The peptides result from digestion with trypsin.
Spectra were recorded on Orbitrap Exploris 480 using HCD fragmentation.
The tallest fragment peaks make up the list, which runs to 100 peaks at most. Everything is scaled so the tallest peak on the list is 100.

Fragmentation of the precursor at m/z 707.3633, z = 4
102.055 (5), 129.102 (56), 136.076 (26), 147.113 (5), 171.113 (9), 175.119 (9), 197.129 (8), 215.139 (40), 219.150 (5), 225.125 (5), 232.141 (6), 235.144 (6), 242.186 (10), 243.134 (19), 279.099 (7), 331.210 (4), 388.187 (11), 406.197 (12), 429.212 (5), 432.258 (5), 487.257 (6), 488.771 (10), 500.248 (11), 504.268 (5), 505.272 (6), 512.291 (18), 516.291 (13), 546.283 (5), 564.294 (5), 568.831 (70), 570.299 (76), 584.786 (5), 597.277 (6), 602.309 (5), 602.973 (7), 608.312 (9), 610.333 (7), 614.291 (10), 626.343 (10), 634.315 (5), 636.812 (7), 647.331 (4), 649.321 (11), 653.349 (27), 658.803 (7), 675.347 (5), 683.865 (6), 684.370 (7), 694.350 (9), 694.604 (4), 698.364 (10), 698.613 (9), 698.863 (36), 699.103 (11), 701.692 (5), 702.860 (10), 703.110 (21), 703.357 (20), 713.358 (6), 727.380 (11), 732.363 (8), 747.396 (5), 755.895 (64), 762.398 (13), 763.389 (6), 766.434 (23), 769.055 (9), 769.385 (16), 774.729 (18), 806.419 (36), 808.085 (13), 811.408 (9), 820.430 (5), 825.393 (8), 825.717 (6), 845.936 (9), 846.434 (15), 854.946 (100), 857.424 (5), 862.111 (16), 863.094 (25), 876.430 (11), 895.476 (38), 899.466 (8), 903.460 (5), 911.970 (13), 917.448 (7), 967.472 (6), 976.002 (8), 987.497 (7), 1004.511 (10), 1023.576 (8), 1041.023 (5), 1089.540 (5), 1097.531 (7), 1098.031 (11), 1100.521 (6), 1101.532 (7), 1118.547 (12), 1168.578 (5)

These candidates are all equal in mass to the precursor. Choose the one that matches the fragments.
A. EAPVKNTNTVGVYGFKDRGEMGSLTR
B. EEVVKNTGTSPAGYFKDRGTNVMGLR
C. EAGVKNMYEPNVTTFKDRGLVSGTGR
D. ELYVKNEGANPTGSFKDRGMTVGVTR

ELYVKNEGANPTGSFKDRGMTVGVTR, listed as D. b and y ion matches: 2 for A, 5 for B, 5 for C and 28 for D.

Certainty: secure
Fragment matches:
y1	175.119
y4	432.258
y8	820.430
y9 2+	488.771
y10 2+	546.283
y11 2+	610.333
y12 2+	683.865
y13 2+	727.380
y14 2+	755.895
y14 3+	504.268
y15 2+	806.419
y16 2+	854.946
y16 3+	570.299
y17 2+	911.970
y19 2+	976.002
y21 2+	1097.531
y22 3+	774.729
y24 3+	862.111
b2	243.134
b3	406.197
b4	505.272
b6	747.396
b7	876.430
b9	1004.511
b10	1118.547
b11 2+	608.312
b20 2+	1098.031
b20 3+	732.363
y12-NH3 2+	675.347
y16-H2O 2+	845.936
y16-NH3 2+	846.434
y17-NH3 2+	903.460
y19-NH3 2+	967.472
b2-H2O	225.125
b3-H2O	388.187
b4-H2O	487.257
b9-NH3	987.497
b10-H2O	1100.521
b10-NH3	1101.532
b17-NH3 2+	917.448
b20-NH3 2+	1089.540
a1	102.055
a2	215.139
precursor-H2O 4+	702.860
precursor-NH3 4+	703.110
int(KNEG)	429.212
Y immonium	136.076
y12 2+ iso1	684.370
precursor-NH3 4+ iso1	703.357